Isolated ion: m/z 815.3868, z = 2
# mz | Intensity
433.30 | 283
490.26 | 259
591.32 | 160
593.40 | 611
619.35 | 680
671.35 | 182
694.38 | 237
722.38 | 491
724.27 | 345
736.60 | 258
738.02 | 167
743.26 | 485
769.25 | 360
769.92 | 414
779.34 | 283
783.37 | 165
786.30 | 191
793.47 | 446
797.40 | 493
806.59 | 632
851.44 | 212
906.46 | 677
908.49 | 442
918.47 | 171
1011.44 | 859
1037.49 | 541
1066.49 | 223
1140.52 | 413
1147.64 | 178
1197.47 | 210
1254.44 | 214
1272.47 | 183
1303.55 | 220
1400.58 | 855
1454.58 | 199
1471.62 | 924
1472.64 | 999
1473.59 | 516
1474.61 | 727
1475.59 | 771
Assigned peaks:
433.30  y(2)
593.40  y(3)
722.38  y(4)
851.44  y(5)
1011.44  y(6)
1140.52  y(7)
1303.55  y(8)
490.26  b(2)
619.35  b(3)
779.34  b(4)
908.49  b(5)
1037.49  b(6)
1197.47  b(7)
1254.44  b(8)
591.32  a(3)
806.59  p-H2O²⁺
Suggested sequence: [TMT6plex]-PYEC[Carbamidomethyl]EEC[Carbamidomethyl]GK[TMT6plex]
Probability correct: 99%
Other candidates: n/a
Molecular formula: C63[13C]8H110N14[15N]2O23S2 | Calculated monoisotopic mass: 1628.7580 Da | Error: +0.6 ppm | Bonds covered: 8 of 8 | Stretches of unproven order: none

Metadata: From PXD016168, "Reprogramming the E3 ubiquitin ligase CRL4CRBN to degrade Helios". Source organism: Homo sapiens. Experimental condition: run type: fraction series; strain: Jurkat; material: cells; health: T-cell acute lymphoblastic leukemia cell line; time: 4 hours; tmt channels: vehicle (DMSO) x3, ALV1 1 µM, ALV2 1 µM; fraction: 4. Proteins were digested with trypsin. Fragmentation by CID; spectra measured on Orbitrap Fusion Lumos. Fragment tolerance: 0.5 m/z.